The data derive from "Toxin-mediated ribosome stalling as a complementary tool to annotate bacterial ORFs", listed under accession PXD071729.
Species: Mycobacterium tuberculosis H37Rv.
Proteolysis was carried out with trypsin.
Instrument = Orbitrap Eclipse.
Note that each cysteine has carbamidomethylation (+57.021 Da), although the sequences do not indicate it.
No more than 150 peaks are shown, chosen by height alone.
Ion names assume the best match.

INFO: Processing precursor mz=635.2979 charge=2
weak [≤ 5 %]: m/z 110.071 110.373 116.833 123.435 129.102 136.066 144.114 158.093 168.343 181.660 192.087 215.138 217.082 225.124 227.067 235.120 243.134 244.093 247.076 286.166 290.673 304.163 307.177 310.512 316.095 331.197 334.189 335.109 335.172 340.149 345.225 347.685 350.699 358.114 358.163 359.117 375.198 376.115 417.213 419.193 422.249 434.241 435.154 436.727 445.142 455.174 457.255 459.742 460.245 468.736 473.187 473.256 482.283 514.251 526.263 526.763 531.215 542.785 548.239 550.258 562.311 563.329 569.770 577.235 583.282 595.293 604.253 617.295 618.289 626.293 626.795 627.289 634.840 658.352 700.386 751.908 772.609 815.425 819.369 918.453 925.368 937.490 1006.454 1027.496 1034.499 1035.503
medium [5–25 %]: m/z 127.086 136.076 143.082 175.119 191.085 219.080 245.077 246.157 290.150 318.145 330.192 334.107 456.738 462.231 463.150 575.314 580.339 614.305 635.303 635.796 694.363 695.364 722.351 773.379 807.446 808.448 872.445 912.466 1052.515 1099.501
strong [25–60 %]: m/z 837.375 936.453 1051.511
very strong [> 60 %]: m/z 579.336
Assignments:
175.119  y1 +R
246.157  y2 +A
345.225  y3 +V
482.283  y4 +H
579.336  y5 +P
694.363  y6 +D
347.685  y6++
807.446  y7 +L
1051.511  y9 +DE
526.263  y9++
219.080  b2 +SM
334.107  b3 +D
463.150  b4 +E
925.368  b8
548.239  b10++ +VA
158.093  y1-NH3
562.311  y5-NH3
459.742  y8-H2O++
1034.499  y9-NH3
316.095  b3-H2O
445.142  b4-H2O
191.085  a2
435.154  a4
626.293  parent-H2O++
635.303  parent++
215.138  internal EL-CO
217.082  internal DE-CO
225.124  internal EL-H2O
227.067  internal DE-H2O
235.120  internal PH
243.134  internal EL
245.077  internal DE
247.076  internal MD
334.189  internal PHV
340.149  internal DEL-H2O
358.163  internal DEL
376.115  internal MDE
473.187  internal DELD
110.071  H immonium
192.087  a2 iso1
335.109  b3 iso1
460.245  y8-H2O++ iso1
526.763  y9++ iso1
580.339  y5 iso1
626.795  parent-H2O++ iso1
695.364  y6 iso1
808.448  y7 iso1
1052.515  y9 iso1
Best hit: SMDELDPHVAR
Chance of being right: 99%
Competing matches: none in contention
Modified residues: none | Formula: C52H84N16O19S | Error: -0.5 ppm | Matched intensity: 53% | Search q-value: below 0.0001 | From protein: ESX-1 secretion-associated protein EspL (espL, P9WJB9) | Neutral mass: 1268.581 Da
Probable second peptide in the scan: DQDPDHGLAFR (2+, m/z 635.80): b2 244.093, b3 359.117, y5 563.329, y6 700.386, y8 912.466, y9 1027.496